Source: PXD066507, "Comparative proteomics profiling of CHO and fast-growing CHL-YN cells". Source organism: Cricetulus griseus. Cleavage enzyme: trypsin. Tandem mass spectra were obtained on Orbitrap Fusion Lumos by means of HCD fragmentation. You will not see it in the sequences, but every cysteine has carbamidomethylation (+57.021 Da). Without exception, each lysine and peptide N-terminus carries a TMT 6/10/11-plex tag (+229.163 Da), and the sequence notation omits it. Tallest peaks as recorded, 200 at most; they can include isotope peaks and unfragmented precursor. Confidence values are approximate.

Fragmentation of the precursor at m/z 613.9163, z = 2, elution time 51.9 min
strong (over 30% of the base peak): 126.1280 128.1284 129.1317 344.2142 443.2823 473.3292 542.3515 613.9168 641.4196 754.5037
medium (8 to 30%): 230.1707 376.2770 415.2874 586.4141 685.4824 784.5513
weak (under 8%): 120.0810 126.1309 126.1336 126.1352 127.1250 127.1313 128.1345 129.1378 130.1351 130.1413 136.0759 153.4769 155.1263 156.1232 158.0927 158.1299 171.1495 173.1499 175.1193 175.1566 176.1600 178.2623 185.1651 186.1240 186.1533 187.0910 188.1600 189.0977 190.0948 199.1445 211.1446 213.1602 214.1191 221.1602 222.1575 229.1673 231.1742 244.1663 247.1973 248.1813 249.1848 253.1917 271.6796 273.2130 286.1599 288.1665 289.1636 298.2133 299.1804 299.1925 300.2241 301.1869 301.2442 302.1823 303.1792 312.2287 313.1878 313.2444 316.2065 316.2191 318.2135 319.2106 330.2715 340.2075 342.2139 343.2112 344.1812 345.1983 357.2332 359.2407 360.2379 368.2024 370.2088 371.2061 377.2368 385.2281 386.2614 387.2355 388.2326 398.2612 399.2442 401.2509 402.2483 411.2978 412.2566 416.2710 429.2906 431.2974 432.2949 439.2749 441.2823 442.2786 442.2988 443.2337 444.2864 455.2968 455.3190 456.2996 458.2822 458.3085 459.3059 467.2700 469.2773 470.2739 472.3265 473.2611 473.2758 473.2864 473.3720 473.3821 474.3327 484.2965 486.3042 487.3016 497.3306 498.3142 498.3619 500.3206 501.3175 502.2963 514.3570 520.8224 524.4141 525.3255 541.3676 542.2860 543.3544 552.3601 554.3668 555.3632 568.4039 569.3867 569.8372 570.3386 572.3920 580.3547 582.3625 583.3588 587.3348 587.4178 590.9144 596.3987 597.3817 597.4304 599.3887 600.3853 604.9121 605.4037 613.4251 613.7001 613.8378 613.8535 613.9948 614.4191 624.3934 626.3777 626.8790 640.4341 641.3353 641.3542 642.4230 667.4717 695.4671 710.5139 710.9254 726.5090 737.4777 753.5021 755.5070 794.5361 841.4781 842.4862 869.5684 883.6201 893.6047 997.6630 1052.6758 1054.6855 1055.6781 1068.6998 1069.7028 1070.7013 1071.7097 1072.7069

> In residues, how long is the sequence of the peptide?
It has 7 residues.

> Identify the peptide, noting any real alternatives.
{"NVVVIPK": "almost certain"}

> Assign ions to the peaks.
126.1280 reporter
126.1309 reporter
126.1336 reporter
126.1352 reporter
127.1250 reporter
127.1313 reporter
128.1284 reporter
128.1345 reporter
129.1317 reporter
129.1378 reporter
130.1351 reporter
130.1413 reporter
171.1495 int VV-CO
185.1651 int VI-CO
199.1445 int VV
211.1446 int IP
213.1602 int VI
230.1707 cleaved tag
231.1742 cleaved tag iso1
298.2133 int VVV
312.2287 int VVI
316.2191 a1
344.2142 b1
376.2770 y1
411.2978 int VVVI
415.2874 a2
443.2823 b2
444.2864 b2 iso1
455.3190 y2-H2O
456.2996 y2-NH3
473.3292 y2
474.3327 y2 iso1
514.3570 a3
525.3255 b3-NH3
542.3515 b3
543.3544 b3 iso1
568.4039 y3-H2O
569.3867 y3-NH3
586.4141 y3
587.4178 y3 iso1
604.9121 precursor-H2O++
605.4037 precursor-NH3++
613.4251 a4
613.9168 precursor++
614.4191 precursor++ iso1
624.3934 b4-NH3
641.4196 b4
642.4230 b4 iso1
667.4717 y4-H2O
685.4824 y4
726.5090 a5
737.4777 b5-NH3
754.5037 b5
755.5070 b5 iso1
784.5513 y5
883.6201 y6